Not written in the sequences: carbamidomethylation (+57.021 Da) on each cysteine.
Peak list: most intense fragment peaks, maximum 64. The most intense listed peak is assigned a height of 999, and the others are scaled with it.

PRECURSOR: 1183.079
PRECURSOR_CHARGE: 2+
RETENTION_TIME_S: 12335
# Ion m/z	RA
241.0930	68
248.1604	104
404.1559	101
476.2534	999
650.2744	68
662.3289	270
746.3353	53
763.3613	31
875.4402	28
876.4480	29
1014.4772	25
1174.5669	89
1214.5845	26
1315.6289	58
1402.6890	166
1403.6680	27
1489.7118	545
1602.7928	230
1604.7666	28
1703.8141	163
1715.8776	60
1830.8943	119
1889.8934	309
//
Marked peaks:
m/z 248.1604: y2
m/z 476.2534: y4
m/z 662.3289: y5
m/z 875.4402: y7
m/z 1214.5845: y10
m/z 1315.6289: y11
m/z 1402.6890: y12
m/z 1489.7118: y13
m/z 1602.7928: y14
m/z 1715.8776: y15
m/z 1830.8943: y16
m/z 650.2744: b6
m/z 763.3613: b7
m/z 876.4480: b8
m/z 1604.7666: b15
m/z 1703.8141: b16
m/z 1889.8934: b17
m/z 241.0930: b3-H2O
m/z 404.1559: b4-H2O
m/z 746.3353: b7-NH3
m/z 1174.5669: prec-NH3(2+)
Rank 1: NGSYLDLLSSTTTHNVWPMTK (confidence 0.99)
Modified residues: none
Chemical formula: C104H161N27O34S
Monoisotopic mass: 2364.1420 Da
Share of listed intensity explained: 99%
Bond coverage: 12 of 20
Protein: Probable malate:quinone oxidoreductase 2 (mqo2, Q88NF9)
Observed mass: 2364.143 Da
Order not shown by the fragments: N1-L5, T12-H14, P18-M19, T20-K21

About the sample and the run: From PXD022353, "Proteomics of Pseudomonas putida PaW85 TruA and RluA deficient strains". Sample: Pseudomonas putida KT2440. Enzyme used for proteolysis: trypsin. Acquired on LTQ Orbitrap XL.